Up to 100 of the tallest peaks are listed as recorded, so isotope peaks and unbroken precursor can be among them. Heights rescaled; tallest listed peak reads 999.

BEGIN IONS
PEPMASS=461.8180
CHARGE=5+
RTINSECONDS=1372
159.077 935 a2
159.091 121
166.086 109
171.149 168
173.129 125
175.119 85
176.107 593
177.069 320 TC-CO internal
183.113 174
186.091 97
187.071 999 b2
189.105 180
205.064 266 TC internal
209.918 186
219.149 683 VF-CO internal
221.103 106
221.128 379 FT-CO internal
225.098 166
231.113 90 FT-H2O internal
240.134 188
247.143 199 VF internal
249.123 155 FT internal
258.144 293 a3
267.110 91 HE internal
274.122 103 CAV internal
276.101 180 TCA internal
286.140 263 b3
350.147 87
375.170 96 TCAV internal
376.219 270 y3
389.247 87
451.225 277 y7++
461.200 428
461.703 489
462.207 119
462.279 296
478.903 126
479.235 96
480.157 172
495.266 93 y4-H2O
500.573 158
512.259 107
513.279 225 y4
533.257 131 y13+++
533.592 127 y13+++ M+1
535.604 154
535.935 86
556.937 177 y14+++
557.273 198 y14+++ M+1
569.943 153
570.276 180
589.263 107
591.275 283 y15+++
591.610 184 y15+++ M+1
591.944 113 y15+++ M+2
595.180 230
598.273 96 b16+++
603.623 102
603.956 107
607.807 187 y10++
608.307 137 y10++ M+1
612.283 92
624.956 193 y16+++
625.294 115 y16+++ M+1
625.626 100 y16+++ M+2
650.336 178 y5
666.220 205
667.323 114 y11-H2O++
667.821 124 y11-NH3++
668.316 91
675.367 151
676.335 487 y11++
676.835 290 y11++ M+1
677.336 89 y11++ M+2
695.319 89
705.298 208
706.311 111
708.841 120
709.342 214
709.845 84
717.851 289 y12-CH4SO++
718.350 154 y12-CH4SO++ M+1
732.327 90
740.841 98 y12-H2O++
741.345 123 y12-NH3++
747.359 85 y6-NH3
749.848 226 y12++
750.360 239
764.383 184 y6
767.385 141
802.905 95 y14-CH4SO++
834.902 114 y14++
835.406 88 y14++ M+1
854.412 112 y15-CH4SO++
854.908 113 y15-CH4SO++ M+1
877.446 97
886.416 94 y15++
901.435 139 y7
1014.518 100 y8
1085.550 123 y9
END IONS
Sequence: GEVFTCAVM[Oxidation]HEALHNHHTQK (very high)
Explained intensity: 60%
Order taken from the database: G1-E2, T18-K20

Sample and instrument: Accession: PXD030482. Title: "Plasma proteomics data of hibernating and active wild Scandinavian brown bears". The sample material stems from Ursus arctos arctos. Plasma proteomics of wild subadult Scandinavian brown bears sampled during hibernation (winter) and in the active state (summer). Paired winter and summer samples from the same bears allow identification of proteins linked to hibernation physiology. Experimental condition: material: blood plasma (EDTA); extract: 50K MWCO filter permeate. Proteins were proteolysed with trypsin. How were the spectra acquired? On Q Exactive HF, using HCD.